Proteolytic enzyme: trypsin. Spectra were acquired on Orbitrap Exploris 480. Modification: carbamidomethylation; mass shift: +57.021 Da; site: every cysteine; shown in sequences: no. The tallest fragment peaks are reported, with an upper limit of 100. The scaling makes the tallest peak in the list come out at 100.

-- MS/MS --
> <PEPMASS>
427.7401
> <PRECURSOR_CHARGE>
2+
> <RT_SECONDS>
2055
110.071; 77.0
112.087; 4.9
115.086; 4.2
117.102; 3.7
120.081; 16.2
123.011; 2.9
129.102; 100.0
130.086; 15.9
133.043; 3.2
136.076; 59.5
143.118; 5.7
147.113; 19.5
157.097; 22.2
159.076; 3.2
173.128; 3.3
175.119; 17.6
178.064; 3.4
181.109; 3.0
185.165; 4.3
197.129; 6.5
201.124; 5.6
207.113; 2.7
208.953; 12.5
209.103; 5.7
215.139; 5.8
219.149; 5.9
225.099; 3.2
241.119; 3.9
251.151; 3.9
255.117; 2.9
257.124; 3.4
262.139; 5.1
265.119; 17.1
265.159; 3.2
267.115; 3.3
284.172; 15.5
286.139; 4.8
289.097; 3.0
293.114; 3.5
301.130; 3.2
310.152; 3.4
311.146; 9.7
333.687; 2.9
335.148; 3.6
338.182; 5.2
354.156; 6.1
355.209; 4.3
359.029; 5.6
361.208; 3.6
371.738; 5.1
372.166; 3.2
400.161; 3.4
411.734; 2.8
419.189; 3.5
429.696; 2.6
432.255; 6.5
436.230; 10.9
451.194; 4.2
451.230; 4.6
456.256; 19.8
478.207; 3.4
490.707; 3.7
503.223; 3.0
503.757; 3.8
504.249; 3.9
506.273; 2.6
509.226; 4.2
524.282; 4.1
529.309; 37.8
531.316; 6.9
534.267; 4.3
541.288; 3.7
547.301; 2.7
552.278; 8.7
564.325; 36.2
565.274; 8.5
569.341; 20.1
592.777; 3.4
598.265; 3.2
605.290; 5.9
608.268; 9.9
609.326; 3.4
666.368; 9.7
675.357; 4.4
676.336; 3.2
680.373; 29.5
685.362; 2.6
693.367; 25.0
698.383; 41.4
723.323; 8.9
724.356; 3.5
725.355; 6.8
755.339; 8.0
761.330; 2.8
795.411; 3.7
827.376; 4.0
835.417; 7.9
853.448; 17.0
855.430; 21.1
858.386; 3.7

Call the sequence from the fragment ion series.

At charge 2+, a precursor m/z of 427.7401 gives a neutral mass of 853.466 Da.

y ions in order from the C-terminus, measured from water plus a proton (19.018):
y1 147.113: +128.095 = K
y2 284.172: +137.059 = H
y3 355.209: +71.037 = A
y4 456.256: +101.047 = T
y5 569.341: +113.085 = L/I
y6 698.383: +129.042 = E
Delta (MH+ - last y): 156.09 = a gap that fits R, or G + V (order open)

b ions in order from the N-terminus, measured from a proton (1.007):
b(n) 157.097: +156.090 = a gap that fits R, or G + V (order open)
b(n) 286.139: +129.042 = E

The steps fix <156.090>ELTAHK, where a mass stands for residues that they leave open. L is written for L/I.

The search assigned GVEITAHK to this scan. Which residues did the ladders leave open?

GV accounts for the 156.090 gap (calc. 156.090).
Peptide mass: 853.466 Da (calculated).

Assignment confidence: confident
What each peak is: a2 (129.10); imm H (110.07); y6 (698.38); y6-H2O (680.37); b2 (157.10); y5 (569.34); y4 (456.26); y1 (147.11); y1-NH3 (130.09); y2 (284.17); y3-NH3 (338.18); b3 (286.14); y3 (355.21); TAH internal (310.15)